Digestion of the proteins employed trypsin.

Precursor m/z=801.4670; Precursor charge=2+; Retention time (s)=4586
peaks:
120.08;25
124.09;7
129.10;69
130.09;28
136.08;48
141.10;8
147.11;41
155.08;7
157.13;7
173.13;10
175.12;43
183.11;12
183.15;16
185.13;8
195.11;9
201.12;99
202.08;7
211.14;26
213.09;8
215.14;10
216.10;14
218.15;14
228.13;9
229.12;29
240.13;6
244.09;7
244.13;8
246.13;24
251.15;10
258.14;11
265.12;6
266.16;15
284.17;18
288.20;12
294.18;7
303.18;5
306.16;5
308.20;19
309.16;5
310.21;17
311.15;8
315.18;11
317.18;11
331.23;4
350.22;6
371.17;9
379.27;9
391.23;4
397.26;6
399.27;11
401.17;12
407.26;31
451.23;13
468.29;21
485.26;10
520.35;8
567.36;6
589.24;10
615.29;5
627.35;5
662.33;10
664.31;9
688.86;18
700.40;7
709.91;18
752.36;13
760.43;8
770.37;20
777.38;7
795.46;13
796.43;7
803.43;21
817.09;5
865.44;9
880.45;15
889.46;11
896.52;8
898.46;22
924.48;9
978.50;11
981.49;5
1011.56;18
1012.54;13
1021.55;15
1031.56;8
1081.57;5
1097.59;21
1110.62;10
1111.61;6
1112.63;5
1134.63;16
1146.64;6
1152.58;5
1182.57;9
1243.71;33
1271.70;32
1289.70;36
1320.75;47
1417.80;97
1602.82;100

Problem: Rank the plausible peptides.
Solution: LAPPLVIKEDELHK
Reliability: near certain, 99%

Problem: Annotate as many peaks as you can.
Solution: 147.11: y1, 284.17: y2, 397.26: y3, 770.37: y6, 898.46: y7, 1110.62: y9, 1320.75: y11, 1417.80: y12, 185.13: b2, 129.10: y1-H2O, 130.09: y1-NH3, 266.16: y2-H2O, 752.36: y6-H2O, 880.45: y7-H2O, 700.40: y12-H2O++, 157.13: a2, 308.20: internal-PPL, 310.21: internal-PLV, 407.26: internal-PPLV, 520.35: internal-PPLVI